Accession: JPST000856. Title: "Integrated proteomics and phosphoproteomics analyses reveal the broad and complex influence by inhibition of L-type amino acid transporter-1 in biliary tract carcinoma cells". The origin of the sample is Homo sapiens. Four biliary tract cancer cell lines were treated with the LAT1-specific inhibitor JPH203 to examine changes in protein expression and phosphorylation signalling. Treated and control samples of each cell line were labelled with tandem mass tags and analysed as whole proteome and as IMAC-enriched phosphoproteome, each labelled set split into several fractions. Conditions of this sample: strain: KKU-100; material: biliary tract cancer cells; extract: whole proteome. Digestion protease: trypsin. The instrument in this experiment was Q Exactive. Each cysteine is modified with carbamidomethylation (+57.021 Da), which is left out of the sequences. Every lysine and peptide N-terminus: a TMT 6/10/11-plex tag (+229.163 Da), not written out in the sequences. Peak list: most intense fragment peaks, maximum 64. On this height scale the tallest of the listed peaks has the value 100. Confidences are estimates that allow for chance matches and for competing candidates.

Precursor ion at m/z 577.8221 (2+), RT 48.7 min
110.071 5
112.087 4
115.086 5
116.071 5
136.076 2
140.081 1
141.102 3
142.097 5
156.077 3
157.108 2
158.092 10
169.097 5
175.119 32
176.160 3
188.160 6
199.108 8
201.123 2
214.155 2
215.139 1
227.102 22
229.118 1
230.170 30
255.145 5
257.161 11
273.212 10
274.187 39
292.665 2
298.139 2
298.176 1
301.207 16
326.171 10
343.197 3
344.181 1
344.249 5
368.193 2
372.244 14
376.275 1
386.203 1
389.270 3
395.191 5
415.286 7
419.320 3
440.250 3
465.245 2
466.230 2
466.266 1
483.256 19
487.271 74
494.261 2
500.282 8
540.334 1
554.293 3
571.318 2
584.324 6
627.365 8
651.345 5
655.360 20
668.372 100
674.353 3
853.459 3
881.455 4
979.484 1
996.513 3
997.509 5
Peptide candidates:
1. AADPAPEVR [confident]
PTMs: only the fixed ones
Formula: C47[13C]4H84N13[15N]O16
Error: +0.2 ppm
Cleavages seen: 7 of 8
Measured neutral mass: 1153.630 Da
Explained peaks:
112.087 Imm-R-NH3
141.102 internal PA-CO
157.108 y1-H2O+
158.092 y1-NH3+
169.097 internal PA
175.119 y1+
199.108 internal PE-CO
201.123 internal EV-CO
227.102 internal PE
229.118 internal EV
230.170 tag ion
257.161 y2-NH3+
273.212 a1+
274.187 y2+
298.139 internal APE
301.207 b1+
326.171 internal PEV
344.249 a2+
372.244 b2+
386.203 y3-NH3+
395.191 internal PAPE
483.256 y4-NH3+
487.271 b3+
494.261 internal PAPEV
500.282 y4+
554.293 y5-NH3+
571.318 y5+
584.324 b4+
627.365 a5+
651.345 y6-NH3+
655.360 b5+
668.372 y6+
853.459 a7+
881.455 b7+